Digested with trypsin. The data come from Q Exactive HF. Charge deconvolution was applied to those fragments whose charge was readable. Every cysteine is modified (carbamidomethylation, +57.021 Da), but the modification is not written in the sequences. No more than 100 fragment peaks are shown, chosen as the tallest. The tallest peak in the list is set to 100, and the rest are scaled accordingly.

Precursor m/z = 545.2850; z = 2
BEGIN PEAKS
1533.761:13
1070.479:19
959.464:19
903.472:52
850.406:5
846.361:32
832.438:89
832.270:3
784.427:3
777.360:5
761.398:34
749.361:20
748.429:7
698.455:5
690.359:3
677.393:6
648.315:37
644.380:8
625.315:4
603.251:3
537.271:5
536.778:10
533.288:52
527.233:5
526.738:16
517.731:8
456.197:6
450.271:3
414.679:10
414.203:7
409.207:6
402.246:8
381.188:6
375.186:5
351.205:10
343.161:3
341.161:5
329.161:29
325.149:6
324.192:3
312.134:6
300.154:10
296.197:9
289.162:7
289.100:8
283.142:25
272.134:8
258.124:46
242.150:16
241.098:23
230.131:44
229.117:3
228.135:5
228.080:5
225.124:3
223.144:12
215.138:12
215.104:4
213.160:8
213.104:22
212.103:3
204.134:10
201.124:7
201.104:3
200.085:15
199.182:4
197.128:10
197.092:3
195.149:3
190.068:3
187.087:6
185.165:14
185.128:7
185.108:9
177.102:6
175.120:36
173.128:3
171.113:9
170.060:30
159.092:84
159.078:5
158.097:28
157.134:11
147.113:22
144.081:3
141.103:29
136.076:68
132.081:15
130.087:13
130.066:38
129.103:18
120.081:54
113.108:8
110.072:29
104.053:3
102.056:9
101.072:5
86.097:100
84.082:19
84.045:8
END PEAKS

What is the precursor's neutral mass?
1088.555 Da, calculated as (m/z − 1.00728) × 2.

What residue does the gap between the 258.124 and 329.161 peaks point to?
The gap is 71.037, which matches alanine (A), residue mass 71.037.

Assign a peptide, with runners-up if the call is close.
WAALDMINR
ID confidence: 90%

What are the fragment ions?
* 86.097 = immonium L/I
* 832.438 = y7
* 159.092 = immonium W
* 533.288 = y4
* 903.472 = y8
* 258.124 = b2
* 230.131 = a2
* 648.315 = y5
* 175.120 = y1
* 761.398 = y6
* 329.161 = b3
* 300.154 = int. ALD
* 272.134 = y2-NH3
* 402.246 = y3
* 289.162 = y2
* 104.053 = immonium M

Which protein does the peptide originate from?
Acetyl-CoA hydrolase (SMACR_09176, A0A8S8ZFY2), residues 88 to 96.

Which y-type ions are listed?
y1, y2, y3, y4, y5, y6, y7 and y8.